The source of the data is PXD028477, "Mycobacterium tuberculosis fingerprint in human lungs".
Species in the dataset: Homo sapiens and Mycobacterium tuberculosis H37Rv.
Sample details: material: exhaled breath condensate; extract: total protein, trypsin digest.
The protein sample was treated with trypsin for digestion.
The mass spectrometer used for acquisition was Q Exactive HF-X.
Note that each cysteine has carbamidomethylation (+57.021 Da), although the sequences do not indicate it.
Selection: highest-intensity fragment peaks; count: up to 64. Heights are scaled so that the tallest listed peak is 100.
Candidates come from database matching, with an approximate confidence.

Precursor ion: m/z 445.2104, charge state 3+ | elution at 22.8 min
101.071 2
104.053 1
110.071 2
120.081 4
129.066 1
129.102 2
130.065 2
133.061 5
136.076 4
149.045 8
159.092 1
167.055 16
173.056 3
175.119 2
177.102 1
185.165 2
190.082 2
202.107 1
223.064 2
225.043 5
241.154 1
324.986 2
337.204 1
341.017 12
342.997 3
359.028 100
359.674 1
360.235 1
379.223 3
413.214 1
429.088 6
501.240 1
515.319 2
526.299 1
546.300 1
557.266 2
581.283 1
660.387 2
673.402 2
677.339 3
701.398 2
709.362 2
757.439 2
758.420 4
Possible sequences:
* GAGFYEYADGKR (strong)
Monoisotopic mass: 1332.6099 Da
Intensity explained: 8%
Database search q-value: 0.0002
Protein match: Probable fatty oxidation protein FadB (fadB, O53872)
Protein's organism: Mycobacterium tuberculosis
Measured neutral mass: 1332.609 Da
Stretches of unproven order: G1-A2, G3-F4, Y5-E6, A8-D9, G10-K11
Fragment ions: {"175.119": "y1", "360.235": "y3", "546.300": "y5", "709.362": "y6", "501.240": "y8(2+)", "129.066": "b2", "101.071": "a2", "120.081": "imm. F", "136.076": "imm. Y"}